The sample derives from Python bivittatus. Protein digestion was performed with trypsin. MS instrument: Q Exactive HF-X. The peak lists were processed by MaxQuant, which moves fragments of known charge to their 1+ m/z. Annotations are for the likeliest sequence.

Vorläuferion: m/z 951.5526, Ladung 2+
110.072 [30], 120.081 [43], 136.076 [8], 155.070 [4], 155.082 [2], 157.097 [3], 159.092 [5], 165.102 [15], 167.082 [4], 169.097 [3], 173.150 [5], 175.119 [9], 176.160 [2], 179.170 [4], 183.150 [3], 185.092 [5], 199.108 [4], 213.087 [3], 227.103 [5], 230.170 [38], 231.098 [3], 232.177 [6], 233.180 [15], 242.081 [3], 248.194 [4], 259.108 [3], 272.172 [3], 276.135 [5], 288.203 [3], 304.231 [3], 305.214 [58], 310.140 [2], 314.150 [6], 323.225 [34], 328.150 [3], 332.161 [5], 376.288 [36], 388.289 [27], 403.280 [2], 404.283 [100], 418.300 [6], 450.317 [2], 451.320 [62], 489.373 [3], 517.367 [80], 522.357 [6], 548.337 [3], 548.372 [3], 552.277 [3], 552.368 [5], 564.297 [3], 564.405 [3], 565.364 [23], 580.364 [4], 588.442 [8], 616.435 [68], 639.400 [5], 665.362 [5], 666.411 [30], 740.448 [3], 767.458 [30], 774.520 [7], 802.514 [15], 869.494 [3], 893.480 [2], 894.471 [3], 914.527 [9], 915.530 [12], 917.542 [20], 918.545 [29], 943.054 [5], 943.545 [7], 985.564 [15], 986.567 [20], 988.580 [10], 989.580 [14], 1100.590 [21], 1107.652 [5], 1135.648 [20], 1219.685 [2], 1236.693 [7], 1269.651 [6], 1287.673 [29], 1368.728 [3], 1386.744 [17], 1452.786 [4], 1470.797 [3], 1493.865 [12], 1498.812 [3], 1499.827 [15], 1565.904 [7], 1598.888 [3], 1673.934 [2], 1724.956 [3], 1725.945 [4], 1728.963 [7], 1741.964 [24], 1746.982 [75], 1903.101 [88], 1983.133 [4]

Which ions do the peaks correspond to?
y(1) +K[TMTpro] = 451.32, y(2) +N = 565.36, y(3) +T = 666.41, y(4) +T = 767.46, y(5) +F = 914.53, y(6) +A = 985.56, y(7) +D = 1100.59, y(10) +IVW = 1498.81, b(1) +[TMTpro]-V = 404.28, b(2) +I = 517.37, b(3) +V = 616.44, b(4) +W = 802.51, b(5) +D = 917.54, b(6) +A = 988.58, b(7) +F = 1135.65, b(8) +T = 1236.69, y(2)-NH3 = 548.34, y(8)-NH3 = 1269.65, a(1) = 376.29, a(2) = 489.37, a(3) = 588.44, a(4) = 774.52, a(7) = 1107.65, immonium F = 120.08, immonium W = 159.09, cleaved tag = 305.21

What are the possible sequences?
[TMTpro]-VIVWDAFTTNK[TMTpro]
Confidence: very strong, 99%
Other candidates: nothing close

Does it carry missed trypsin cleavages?
None were missed.